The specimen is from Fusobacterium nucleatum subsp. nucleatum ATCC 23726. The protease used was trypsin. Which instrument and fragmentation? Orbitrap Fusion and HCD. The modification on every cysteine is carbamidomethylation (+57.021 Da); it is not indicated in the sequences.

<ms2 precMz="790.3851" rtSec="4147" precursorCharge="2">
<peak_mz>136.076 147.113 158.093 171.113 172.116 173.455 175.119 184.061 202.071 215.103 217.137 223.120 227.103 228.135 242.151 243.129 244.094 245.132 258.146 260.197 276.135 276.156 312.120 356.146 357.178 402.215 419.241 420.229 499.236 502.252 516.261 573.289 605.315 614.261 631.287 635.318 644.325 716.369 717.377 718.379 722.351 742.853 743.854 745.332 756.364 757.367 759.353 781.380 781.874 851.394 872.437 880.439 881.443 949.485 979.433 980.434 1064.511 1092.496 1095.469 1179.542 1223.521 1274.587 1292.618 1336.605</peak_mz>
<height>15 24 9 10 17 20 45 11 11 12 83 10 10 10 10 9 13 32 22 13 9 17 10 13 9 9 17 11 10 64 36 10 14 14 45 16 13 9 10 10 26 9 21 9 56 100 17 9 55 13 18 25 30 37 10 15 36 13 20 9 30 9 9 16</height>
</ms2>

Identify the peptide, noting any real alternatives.
  RMLDDNFSLNQAR, probability 99%

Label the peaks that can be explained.
175.119 -> y1 | 949.485 -> y8 | 1064.511 -> y9 | 1179.542 -> y10 | 1292.618 -> y11 | 516.261 -> b4 | 631.287 -> b5 | 745.332 -> b6 | 979.433 -> b8 | 158.093 -> y1-17 | 499.236 -> b4-17 | 614.261 -> b5-17 | 781.380 -> p-18^2 | 781.874 -> p-17^2
Further peaks fit a co-eluting peptide: MILGADEESGSACLK [z=2] - 147.113 -> y1 | 245.132 -> b2 | 260.197 -> y2 | 420.229 -> y3 | 635.318 -> y6 | 722.351 -> y7 | 851.394 -> y8 | 980.434 -> y9 | 1095.469 -> y10 | 1223.521 -> y12 | 1336.605 -> y13